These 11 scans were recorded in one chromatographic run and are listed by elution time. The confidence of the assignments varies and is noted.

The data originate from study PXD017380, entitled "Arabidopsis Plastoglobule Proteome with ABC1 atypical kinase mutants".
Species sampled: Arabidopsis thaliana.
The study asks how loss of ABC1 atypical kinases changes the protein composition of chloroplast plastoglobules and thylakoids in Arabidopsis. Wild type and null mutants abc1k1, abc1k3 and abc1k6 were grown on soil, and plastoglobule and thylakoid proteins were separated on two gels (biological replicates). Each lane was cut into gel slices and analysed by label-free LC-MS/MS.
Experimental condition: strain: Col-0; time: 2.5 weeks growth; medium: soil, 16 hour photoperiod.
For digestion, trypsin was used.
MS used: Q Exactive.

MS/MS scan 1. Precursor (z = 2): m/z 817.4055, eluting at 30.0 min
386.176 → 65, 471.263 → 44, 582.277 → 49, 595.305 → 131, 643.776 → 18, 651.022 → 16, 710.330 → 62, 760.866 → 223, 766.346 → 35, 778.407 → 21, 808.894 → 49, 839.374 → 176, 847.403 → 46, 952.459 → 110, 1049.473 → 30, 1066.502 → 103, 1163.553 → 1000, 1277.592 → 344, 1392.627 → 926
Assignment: IKDNPNIEDC[Carbamidomethyl]VFR[Methyl] (80%); IKDNPNIED[Methyl]C[Carbamidomethyl]VFR (5%)
These differ only in where the modification sits.
Fragment assignments under the best match:
m/z 595.31: y4
m/z 710.33: y5
m/z 839.37: y6
m/z 952.46: y7
m/z 1066.50: y8
m/z 1163.55: y9
m/z 582.28: y9(2+)
m/z 1277.59: y10
m/z 1392.63: y11
m/z 760.87: y12(2+)
m/z 471.26: b4
m/z 1049.47: y8-NH3
m/z 778.41: b7-NH3
m/z 808.89: p-NH3(2+)

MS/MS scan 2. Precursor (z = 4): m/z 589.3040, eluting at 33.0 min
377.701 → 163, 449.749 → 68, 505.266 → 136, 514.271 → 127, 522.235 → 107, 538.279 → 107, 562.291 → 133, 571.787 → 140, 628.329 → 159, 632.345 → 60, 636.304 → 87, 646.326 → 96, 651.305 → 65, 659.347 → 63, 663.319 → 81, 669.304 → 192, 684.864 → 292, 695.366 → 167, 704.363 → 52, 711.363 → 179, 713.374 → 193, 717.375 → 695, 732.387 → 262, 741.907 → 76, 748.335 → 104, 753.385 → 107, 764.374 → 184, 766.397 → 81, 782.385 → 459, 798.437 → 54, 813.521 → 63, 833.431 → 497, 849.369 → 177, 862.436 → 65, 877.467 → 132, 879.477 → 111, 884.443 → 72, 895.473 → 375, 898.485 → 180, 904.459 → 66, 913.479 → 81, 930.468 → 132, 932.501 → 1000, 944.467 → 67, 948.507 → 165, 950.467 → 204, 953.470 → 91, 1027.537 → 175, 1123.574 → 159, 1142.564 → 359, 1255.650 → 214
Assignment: GFPGTHEFLLLDEGKW[Oxidation]QHVK (25%); GFPGTHEFLLLDEGKWQH[Oxidation]VK (15%)
These differ only in where the modification sits.
Fragment assignments under the best match:
m/z 713.37: y5
m/z 898.49: y7
m/z 449.75: y7(2+)
m/z 1027.54: y8
m/z 514.27: y8(2+)
m/z 1142.56: y9
m/z 571.79: y9(2+)
m/z 1255.65: y10
m/z 628.33: y10(2+)
m/z 684.86: y11(2+)
m/z 879.48: y14(2+)
m/z 717.38: y18(3+)
m/z 766.40: y19(3+)
m/z 505.27: y8-H2O(2+)
m/z 522.24: int PGTHE
m/z 669.30: int PGTHEF

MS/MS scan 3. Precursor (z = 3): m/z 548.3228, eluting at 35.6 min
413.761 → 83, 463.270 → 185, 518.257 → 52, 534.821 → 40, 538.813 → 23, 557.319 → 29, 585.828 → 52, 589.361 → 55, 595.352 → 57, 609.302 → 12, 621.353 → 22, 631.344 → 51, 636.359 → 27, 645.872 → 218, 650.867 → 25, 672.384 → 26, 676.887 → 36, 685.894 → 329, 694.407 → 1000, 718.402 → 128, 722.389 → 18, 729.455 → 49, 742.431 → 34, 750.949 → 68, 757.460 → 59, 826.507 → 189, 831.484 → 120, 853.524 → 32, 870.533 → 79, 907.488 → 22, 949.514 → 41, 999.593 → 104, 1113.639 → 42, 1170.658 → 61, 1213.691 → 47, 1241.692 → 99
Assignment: AAIPTIK[Carbamidomethyl]FLIENGAK (70%)
Fragment assignments:
m/z 518.26: y5
m/z 631.34: y6
m/z 538.81: y9(2+)
m/z 595.35: y10(2+)
m/z 645.87: y11(2+)
m/z 694.41: y12(2+)
m/z 463.27: y12(3+)
m/z 750.95: y13(2+)
m/z 685.89: y12-NH3(2+)
m/z 742.43: y13-NH3(2+)
m/z 757.46: int PTIK[Carbamidomethyl]FL

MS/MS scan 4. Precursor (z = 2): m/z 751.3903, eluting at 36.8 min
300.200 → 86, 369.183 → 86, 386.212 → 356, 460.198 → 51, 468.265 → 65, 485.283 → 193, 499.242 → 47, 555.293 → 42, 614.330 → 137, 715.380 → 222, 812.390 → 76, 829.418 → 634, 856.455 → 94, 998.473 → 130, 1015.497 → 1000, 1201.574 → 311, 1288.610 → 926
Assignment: LVSWWNTEVPNR as its M+1 isotope (99%)
Bonds covered: 8 of 11
Fragment assignments:
m/z 386.21: y3
m/z 485.28: y4
m/z 614.33: y5
m/z 715.38: y6
m/z 829.42: y7
m/z 1015.50: y8
m/z 1201.57: y9
m/z 1288.61: y10
m/z 812.39: y7-NH3
m/z 499.24: y8-H2O(2+)
m/z 468.27: b4-H2O
m/z 998.47: b8-H2O
m/z 460.20: int SWW

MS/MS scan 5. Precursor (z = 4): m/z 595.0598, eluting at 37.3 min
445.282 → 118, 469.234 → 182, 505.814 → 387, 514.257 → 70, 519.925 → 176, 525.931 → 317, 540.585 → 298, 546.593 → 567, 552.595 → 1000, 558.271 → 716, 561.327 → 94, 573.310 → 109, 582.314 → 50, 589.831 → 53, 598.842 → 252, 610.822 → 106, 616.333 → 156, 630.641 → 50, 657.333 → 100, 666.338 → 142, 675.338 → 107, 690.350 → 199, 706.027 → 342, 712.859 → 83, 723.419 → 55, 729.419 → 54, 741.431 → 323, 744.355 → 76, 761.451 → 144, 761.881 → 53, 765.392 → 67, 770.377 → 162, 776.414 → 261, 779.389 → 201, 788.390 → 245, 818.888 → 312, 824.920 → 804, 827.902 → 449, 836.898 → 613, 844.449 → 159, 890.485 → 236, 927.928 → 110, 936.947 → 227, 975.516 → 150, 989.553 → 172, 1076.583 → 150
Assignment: FILIGSGNPEEGELRPQLLDR and an aluminium ion in place of three protons (+23.958 Da), position not fixed by the fragments (40%)
Fragment assignments:
m/z 741.43: y6
m/z 505.81: y8(2+)
m/z 582.31: y9(2+)
m/z 610.82: y10(2+)
m/z 675.34: y11(2+)
m/z 788.39: y13(2+)
m/z 525.93: y13(3+)
m/z 818.89: b15(2+)
m/z 723.42: y6-H2O
m/z 573.31: y9-H2O(2+)
m/z 666.34: y11-H2O(2+)
m/z 779.39: y13-H2O(2+)
m/z 836.90: y14-NH3(2+)
m/z 936.95: y17-H2O(2+)

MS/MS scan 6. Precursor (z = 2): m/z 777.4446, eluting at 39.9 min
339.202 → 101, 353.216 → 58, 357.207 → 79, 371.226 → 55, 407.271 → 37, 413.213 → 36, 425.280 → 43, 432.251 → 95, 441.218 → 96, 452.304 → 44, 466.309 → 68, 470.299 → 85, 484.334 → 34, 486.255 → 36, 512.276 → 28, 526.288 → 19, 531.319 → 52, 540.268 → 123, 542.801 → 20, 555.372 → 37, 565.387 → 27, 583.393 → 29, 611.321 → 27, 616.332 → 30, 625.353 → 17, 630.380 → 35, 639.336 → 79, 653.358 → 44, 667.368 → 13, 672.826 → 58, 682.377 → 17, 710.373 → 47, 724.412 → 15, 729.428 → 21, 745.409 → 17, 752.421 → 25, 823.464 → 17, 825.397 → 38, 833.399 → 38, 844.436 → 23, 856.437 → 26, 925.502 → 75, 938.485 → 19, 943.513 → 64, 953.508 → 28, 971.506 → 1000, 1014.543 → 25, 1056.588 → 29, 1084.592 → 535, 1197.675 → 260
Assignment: GVSLLLPT[Formyl]DVVVADK (90%)
Bonds covered: 7 of 14
Fragment assignments:
m/z 432.25: y4
m/z 531.32: y5
m/z 630.38: y6
m/z 745.41: y7
m/z 971.51: y9
m/z 486.26: y9(2+)
m/z 1084.59: y10
m/z 542.80: y10(2+)
m/z 1197.68: y11
m/z 357.21: b4
m/z 470.30: b5
m/z 856.44: y8-H2O
m/z 953.51: y9-H2O
m/z 339.20: b4-H2O
m/z 540.27: int PT[Formyl]DVV
m/z 639.34: int PT[Formyl]DVVV

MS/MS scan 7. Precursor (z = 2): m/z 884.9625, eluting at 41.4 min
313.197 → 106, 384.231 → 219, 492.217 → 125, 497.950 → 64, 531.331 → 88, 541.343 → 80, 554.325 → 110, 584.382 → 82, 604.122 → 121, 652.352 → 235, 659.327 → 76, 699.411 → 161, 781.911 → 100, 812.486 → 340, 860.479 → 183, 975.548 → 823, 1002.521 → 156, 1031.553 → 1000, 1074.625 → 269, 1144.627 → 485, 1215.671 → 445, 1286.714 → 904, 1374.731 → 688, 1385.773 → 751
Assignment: KLASLADLYVNDAFGTA (90%)
Bonds covered: 7 of 16
Fragment assignments:
m/z 584.38: b6
m/z 699.41: b7
m/z 812.49: b8
m/z 975.55: b9
m/z 1074.63: b10
m/z 652.35: b12(2+)
m/z 1374.73: b13

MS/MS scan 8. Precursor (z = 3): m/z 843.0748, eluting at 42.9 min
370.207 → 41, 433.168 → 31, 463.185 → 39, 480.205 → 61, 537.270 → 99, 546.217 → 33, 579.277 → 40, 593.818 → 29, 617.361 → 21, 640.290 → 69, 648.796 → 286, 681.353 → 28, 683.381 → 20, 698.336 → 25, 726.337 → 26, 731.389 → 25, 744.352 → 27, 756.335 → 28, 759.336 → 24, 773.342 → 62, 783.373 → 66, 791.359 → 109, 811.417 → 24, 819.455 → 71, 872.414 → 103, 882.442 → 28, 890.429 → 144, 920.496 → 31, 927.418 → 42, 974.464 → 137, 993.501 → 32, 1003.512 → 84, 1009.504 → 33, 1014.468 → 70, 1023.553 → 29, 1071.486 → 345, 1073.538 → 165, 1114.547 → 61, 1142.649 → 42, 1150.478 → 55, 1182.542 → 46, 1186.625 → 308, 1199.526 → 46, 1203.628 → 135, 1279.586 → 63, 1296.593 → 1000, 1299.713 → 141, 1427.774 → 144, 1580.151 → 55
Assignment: QDAFTLDVLEVPQGSGSGFVW[Dioxidation]DK (90%)
Bonds covered: 13 of 22
Fragment assignments:
m/z 480.21: y3
m/z 579.28: y4
m/z 726.34: y5
m/z 783.37: y6
m/z 927.42: y8
m/z 1014.47: y9
m/z 1071.49: y10
m/z 1199.53: y11
m/z 1296.59: y12
m/z 648.80: y12(2+)
m/z 698.34: y13(2+)
m/z 791.36: b7
m/z 890.43: b8
m/z 1003.51: b9
m/z 463.19: y3-NH3
m/z 640.29: y12-NH3(2+)
m/z 974.46: y18-NH3(2+)
m/z 546.22: b5-NH3
m/z 773.34: b7-H2O
m/z 872.41: b8-H2O
m/z 1114.55: b10-H2O

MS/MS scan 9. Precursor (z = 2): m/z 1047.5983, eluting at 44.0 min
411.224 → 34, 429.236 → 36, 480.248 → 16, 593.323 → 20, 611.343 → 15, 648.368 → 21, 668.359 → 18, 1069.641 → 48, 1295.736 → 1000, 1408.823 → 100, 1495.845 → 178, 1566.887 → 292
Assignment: VESLVASLPEGGVLLLENVR (90%)
Bonds covered: 6 of 19
Fragment assignments:
m/z 1069.64: y10
m/z 1295.74: y12
m/z 648.37: y12(2+)
m/z 1408.82: y13
m/z 1495.85: y14
m/z 1566.89: y15
m/z 429.24: b4
m/z 411.22: b4-H2O
m/z 668.36: b7-H2O

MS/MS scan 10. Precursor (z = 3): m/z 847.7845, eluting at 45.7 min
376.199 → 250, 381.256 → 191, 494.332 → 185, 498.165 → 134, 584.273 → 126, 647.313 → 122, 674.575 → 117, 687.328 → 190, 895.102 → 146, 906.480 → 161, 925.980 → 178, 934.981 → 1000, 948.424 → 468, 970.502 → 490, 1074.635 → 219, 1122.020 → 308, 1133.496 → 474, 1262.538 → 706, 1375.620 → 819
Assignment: LLFEVAPLGLLIENAGGFSSDGH[Carbamidomethyl]K (30%)
Fragment assignments:
m/z 948.42: y9
m/z 1133.50: y11
m/z 1262.54: y12
m/z 1375.62: y13
m/z 934.98: y18(2+)
m/z 970.50: y19(2+)
m/z 925.98: y18-H2O(2+)
m/z 494.33: int PLGLL

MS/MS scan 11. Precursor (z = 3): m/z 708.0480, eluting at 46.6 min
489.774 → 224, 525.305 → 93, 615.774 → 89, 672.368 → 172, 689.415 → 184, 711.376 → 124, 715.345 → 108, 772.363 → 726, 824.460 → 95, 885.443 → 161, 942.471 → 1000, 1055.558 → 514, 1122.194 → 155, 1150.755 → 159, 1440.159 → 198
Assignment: NAVNQALLATAIGLGTEYFR (90%)
Bonds covered: 7 of 19
Fragment assignments:
m/z 715.35: y5
m/z 772.36: y6
m/z 885.44: y7
m/z 942.47: y8
m/z 1055.56: y9
m/z 711.38: b7
m/z 824.46: b8